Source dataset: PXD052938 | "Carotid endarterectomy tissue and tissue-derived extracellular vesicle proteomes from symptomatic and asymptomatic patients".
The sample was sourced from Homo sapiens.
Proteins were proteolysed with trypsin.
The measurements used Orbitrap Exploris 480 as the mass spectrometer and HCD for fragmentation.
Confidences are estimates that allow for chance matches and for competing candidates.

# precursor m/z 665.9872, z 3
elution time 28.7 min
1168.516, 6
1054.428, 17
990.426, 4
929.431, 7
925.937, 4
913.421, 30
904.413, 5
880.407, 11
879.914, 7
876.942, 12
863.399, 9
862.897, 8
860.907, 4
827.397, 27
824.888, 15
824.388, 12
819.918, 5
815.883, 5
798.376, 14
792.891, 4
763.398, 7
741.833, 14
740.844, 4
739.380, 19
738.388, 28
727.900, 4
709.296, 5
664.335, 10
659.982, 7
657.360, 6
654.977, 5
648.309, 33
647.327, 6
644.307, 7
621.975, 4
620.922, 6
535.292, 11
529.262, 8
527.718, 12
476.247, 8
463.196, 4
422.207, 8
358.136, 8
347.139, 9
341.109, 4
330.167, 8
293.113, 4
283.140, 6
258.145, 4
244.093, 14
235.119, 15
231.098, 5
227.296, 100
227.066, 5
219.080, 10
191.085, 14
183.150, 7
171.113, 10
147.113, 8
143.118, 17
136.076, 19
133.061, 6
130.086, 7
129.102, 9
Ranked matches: {"AVTELGRPDAEYW(+31.99)NSQK": "very weak"}
Matched peaks: y1 = 147.113, y4 = 476.247, y12 2+ = 741.833, y13 2+ = 798.376, y14 2+ = 862.897, y15 2+ = 913.421, b2 = 171.113, y1-H2O = 129.102, y1-NH3 = 130.086, y2-NH3 = 258.145, y15-H2O 2+ = 904.413, a2 = 143.118, p-H2O 3+ = 659.982, internal VTE = 330.167, immonium Y = 136.076, y14 2+ isotope = 863.399